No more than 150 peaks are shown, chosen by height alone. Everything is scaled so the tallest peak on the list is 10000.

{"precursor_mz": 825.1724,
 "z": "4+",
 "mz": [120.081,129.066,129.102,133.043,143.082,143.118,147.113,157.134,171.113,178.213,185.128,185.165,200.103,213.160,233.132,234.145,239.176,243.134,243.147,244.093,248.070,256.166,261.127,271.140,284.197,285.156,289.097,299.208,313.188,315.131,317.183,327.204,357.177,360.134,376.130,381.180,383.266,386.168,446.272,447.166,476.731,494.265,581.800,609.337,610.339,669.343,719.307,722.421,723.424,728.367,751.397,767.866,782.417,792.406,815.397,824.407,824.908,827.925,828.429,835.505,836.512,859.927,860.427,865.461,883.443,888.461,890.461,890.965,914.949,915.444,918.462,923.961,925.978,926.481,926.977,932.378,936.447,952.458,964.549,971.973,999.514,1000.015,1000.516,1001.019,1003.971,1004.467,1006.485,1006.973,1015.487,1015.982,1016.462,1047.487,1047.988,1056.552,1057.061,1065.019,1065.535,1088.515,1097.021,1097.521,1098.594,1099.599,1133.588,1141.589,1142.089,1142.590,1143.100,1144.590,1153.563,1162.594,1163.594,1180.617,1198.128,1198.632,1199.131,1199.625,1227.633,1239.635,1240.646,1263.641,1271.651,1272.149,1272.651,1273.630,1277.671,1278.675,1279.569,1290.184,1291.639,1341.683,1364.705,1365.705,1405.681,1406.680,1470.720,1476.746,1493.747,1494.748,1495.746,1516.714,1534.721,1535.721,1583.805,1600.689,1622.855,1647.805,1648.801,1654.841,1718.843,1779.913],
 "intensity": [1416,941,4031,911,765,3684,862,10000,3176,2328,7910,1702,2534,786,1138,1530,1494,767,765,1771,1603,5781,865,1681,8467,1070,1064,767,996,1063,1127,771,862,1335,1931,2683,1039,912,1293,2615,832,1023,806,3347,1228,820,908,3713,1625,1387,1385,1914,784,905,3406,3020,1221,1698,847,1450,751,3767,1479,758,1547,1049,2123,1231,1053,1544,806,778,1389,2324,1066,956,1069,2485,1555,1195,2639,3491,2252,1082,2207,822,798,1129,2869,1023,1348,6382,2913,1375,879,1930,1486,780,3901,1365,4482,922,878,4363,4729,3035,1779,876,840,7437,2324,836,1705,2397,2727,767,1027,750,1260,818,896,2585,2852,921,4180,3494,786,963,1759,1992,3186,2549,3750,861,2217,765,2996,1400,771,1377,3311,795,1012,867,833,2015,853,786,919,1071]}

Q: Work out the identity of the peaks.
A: 147.113 = y1 +K | 446.272 = y4 +NGK | 609.337 = y5 +Y | 722.421 = y6 +I | 835.505 = y7 +I | 964.549 = y8 +E | 1180.617 = y10 +SE | 1277.671 = y11 +P | 1364.705 = y12 +S | 1493.747 = y13 +E | 1779.913 = y16 +GTK | 890.461 = y16^2+ | 925.978 = y17^2+ +A | 999.514 = y18^2+ +F | 1141.589 = y21^2+ +GNL | 1198.128 = y22^2+ +I | 1271.651 = y23^2+ +M(ox) | 185.128 = b2 +AI | 256.166 = b3 +A | 327.204 = b4 +A | 129.102 = y1-H2O | 1239.635 = y23-CH4SO^2+ | 157.134 = a2 | 299.208 = a4 | 200.103 = int AAG | 244.093 = int GAD | 271.140 = int AAGA | 285.156 = int IGN | 313.188 = int IAAG | 315.131 = int AGAD | 669.343 = int PSEEII | 120.081 = F immonium | 610.339 = y5 iso1 | 723.424 = y6 iso1 | 836.512 = y7 iso1 | 890.965 = y16^2+ iso1 | 926.481 = y17^2+ iso1 | 926.977 = y17^2+ iso2 | 1000.015 = y18^2+ iso1 | 1000.516 = y18^2+ iso2 | 1001.019 = y18^2+ iso3 | 1142.089 = y21^2+ iso1 | 1142.590 = y21^2+ iso2 | 1143.100 = y21^2+ iso3 | 1198.632 = y22^2+ iso1 | 1199.131 = y22^2+ iso2 | 1199.625 = y22^2+ iso3 | 1272.149 = y23^2+ iso1 | 1272.651 = y23^2+ iso2 | 1278.675 = y11 iso1 | 1365.705 = y12 iso1 | 1494.748 = y13 iso1 | 1495.746 = y13 iso2

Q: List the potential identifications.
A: {"AIAAGADSVM(ox)IGNLFAGTKESPSEEIIYNGKK": "99%"}

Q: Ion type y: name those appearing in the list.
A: y1, y4, y5, y6, y7, y8, y10, y11, y12, y13, y16, y17, y18, y21, y22 and y23.